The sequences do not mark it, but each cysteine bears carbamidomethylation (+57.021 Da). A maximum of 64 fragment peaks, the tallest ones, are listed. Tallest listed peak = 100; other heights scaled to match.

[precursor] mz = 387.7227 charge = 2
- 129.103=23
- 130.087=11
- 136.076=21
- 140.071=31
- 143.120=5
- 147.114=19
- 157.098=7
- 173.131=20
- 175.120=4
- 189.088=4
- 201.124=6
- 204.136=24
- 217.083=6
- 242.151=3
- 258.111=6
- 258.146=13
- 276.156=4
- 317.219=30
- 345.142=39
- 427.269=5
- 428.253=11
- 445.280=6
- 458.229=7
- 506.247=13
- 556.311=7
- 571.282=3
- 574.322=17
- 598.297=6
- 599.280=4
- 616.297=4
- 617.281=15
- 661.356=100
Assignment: ISEQLGK
Assignment confidence: confident, 99%
Modifications: none | Mass error: +3.3 ppm | Matched intensity: 72% | Order taken from the database: none
Ion assignments: 129.103 (y1-H2O); 130.087 (y1-NH3); 147.114 (y1); 173.131 (a2); 189.088 (int SE-CO); 201.124 (b2); 204.136 (y2); 217.083 (int SE); 242.151 (int QL); 258.111 (int EQ); 317.219 (y3); 345.142 (int SEQ); 427.269 (y4-H2O); 428.253 (y4-NH3); 445.280 (y4); 458.229 (b4); 556.311 (y5-H2O); 574.322 (y5); 661.356 (y6)

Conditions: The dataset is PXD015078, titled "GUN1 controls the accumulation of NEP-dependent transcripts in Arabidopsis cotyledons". Sample origin: Arabidopsis thaliana. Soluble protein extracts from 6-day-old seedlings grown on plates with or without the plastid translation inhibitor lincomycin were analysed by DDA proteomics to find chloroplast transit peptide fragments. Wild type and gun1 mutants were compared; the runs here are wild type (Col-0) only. Sample conditions: strain: Col-0; genotype: wild type; material: seedlings (cotyledons); treatment: none (no lincomycin); time: 6 days after sowing; extract: soluble protein fraction. Digestion was done with trypsin. Analysis was carried out on Q Exactive.